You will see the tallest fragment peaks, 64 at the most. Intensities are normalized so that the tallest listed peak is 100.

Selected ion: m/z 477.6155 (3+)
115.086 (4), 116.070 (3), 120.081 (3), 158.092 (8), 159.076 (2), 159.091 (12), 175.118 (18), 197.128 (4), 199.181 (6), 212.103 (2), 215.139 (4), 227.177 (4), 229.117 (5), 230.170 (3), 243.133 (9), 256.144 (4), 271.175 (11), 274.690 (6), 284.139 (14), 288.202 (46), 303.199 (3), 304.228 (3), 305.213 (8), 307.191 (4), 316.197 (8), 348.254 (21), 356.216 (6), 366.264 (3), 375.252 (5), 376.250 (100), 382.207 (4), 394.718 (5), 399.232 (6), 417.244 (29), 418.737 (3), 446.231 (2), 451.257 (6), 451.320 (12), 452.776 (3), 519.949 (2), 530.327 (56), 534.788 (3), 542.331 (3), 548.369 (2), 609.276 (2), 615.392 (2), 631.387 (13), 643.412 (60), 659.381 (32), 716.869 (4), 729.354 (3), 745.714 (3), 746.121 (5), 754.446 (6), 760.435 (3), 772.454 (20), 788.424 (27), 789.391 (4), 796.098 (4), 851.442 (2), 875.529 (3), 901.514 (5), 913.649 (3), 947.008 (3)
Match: (tmtpro)-APWELLELR, very strong, 99%
Mass error: -0.5 ppm; From protein: Tyrosine--tRNA ligase, cytoplasmic (YARS1, P54577); Position in protein: 85-93; Neutral mass: 1429.825 Da
Identified fragments:
  175.118 y1
  288.202 y2
  417.244 y3
  530.327 y4
  643.412 y5
  772.454 y6
  376.250 b1
  659.381 b3
  788.424 b4
  901.514 b5
  158.092 y1-NH3
  271.175 y2-NH3
  399.232 y3-H2O
  754.446 y6-H2O
  348.254 a1
  631.387 a3
  215.139 int. EL-CO
  243.133 int. EL
  256.144 int. PW-CO
  284.139 int. PW
  356.216 int. ELL
  159.091 W immonium
  305.213 tag ion

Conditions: The material is from Homo sapiens. Recorded for this sample: run type: fraction series; material: spinal cord tissue; extract: high-pH reversed-phase peptide fraction; fraction: 05. enzyme=trypsin. Acquired on Orbitrap Astral with HCD.